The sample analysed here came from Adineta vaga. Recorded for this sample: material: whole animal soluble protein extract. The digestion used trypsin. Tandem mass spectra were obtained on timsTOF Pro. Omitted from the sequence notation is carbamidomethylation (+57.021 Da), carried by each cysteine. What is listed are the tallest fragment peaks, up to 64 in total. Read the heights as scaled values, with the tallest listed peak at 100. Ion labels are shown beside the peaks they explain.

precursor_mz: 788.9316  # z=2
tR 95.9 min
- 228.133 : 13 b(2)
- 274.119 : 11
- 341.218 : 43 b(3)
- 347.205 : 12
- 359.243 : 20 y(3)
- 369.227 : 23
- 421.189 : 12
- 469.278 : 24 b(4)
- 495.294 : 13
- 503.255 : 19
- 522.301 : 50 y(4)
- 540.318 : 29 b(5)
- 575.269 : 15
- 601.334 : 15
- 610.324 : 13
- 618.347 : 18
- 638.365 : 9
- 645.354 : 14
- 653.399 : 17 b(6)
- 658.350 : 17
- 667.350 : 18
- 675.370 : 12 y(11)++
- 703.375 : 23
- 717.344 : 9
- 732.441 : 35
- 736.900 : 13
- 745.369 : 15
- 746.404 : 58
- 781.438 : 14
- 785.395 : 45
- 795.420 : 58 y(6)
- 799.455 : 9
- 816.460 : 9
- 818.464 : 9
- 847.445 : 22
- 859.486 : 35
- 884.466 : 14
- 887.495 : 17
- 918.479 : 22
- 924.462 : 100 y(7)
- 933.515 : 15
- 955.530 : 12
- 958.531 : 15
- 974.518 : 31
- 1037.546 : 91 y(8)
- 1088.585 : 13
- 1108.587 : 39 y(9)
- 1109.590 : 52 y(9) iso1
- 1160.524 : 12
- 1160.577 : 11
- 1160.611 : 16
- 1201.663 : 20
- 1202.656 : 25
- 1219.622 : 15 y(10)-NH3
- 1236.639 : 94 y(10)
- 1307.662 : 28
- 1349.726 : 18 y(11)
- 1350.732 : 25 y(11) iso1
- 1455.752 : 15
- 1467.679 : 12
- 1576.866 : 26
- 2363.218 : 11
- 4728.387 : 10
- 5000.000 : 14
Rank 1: NLLQAIECLYALR
How sure: 99%
Modifications: only the fixed ones
Theoretical neutral mass: 1575.8443 Da
Precursor error: +2.8 ppm
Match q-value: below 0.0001
Residues the ladder does not order: N1-L2, C8-L9, A11-R13